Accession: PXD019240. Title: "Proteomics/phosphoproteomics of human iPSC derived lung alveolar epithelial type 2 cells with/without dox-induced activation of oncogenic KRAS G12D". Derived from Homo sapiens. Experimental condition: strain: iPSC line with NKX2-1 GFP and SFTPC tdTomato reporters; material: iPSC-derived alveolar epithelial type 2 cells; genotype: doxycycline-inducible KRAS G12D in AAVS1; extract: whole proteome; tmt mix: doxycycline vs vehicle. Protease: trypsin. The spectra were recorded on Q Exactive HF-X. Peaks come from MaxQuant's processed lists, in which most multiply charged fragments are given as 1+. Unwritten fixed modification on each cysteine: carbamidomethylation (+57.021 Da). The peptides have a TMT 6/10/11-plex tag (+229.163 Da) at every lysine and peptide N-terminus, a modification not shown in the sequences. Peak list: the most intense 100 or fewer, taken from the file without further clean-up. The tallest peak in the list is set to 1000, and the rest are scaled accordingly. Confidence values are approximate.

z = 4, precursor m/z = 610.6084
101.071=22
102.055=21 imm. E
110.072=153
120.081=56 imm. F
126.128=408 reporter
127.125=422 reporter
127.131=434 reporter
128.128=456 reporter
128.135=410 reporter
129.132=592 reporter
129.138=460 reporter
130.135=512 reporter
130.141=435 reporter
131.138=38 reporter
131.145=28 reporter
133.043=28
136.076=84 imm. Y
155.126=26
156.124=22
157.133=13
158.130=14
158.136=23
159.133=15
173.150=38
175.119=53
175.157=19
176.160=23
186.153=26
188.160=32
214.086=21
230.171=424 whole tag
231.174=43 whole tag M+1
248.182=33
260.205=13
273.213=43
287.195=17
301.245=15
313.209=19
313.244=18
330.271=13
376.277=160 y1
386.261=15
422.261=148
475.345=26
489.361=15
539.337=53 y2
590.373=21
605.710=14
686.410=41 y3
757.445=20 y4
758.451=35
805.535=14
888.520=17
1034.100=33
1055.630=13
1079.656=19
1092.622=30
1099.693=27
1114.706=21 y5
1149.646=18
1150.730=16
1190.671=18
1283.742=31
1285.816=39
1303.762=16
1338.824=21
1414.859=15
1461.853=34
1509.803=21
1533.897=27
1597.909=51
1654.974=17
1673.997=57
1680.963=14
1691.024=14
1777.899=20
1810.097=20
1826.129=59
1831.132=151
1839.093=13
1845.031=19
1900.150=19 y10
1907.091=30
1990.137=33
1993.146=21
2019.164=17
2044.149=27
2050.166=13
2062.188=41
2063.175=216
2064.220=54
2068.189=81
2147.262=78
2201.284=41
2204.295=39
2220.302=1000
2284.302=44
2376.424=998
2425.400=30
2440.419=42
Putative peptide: M[Oxidation]YKEEGLKAFYK - highly likely
Calculated monoisotopic mass: 2438.4055 Da
Precursor mass error: -0.4 ppm
Source protein: Solute carrier family 25 member 3 (SLC25A3, Q00325)
Position in protein: 207-218
Measured neutral mass: 2438.404 Da
Order taken from the database: M1-Y2, K3-L7